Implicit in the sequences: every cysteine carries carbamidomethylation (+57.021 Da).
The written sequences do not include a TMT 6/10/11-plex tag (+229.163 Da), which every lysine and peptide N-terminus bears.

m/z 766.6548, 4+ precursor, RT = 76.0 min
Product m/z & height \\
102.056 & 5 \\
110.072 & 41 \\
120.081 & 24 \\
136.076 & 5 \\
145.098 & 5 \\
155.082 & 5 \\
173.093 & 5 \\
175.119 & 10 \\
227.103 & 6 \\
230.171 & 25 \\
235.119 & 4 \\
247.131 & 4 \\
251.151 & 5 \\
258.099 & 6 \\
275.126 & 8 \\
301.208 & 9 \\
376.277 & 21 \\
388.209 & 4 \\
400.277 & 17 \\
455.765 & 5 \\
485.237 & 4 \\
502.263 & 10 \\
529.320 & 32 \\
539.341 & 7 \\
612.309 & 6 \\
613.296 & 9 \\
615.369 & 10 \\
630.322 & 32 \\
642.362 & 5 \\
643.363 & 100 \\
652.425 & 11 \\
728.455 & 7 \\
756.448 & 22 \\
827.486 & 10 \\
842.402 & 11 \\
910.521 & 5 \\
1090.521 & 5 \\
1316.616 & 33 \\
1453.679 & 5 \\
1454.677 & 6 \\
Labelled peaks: y1 +R at 175.119; y4 +PTE at 502.263; y5 +Q at 630.322; y7 +PD at 842.402; y9 +FT at 1090.521; y11 +PE at 1316.616; y12 +H at 1453.679; b1 +A at 301.208; b2 +V at 400.277; b3 +E at 529.320; b4 +N at 643.363; b5 +L at 756.448; b6 +A at 827.486; y5-H2O at 612.309; y5-NH3 at 613.296; b7-H2O at 910.521; a4 at 615.369; a5 at 728.455; internal AT-CO at 145.098; internal AT-H2O at 155.082; internal AT at 173.093; internal PE at 227.103; internal HP at 235.119; internal HH-CO at 247.131; internal LH at 251.151; internal HH at 275.126; internal LHH at 388.209; immonium E at 102.056; immonium H at 110.072; immonium F at 120.081; tag ion at 230.171; y12 13C at 1454.677
Rank 1: AVENLATAFTILHHPEFTPDQPTER [99%]
PTMs: only the fixed ones
Mass error: +7.7 ppm
Matched intensity: 88%
Backbone bonds with an ion: 13 of 24
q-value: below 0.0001
From protein: Beta-taxilin (Txlnb, Q8VBT1)
Measured neutral mass: 3062.590 Da
Order not fixed by the main ion series: T7-H13, P15-E16, F17-T18, P19-D20, P22-E24

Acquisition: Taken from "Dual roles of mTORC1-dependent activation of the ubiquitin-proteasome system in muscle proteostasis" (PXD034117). The biological material was derived from Mus musculus. Recorded for this sample: material: skeletal muscle. Digestion of the proteins employed trypsin. Which instrument? Q Exactive HF.